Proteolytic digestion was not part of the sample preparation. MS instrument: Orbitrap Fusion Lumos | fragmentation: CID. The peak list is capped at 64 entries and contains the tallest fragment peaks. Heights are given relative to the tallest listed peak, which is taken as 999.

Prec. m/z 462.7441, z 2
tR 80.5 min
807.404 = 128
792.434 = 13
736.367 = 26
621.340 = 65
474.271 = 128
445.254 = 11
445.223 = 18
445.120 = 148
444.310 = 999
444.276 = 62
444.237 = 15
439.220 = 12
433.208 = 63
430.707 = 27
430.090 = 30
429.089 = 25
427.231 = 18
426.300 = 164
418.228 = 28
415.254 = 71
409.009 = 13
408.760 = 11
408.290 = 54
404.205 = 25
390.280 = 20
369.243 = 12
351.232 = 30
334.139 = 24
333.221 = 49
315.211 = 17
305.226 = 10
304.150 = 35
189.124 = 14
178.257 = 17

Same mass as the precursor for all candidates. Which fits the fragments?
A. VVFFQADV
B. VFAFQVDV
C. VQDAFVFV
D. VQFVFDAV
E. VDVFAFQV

Answer: D

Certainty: 0.99
Fragment ions: 189.124 [y(2)] | 304.150 [y(3)] | 433.208 [y(4)-H2O] | 474.271 [b(4)] | 621.340 [b(5)] | 736.367 [b(6)] | 807.404 [b(7)]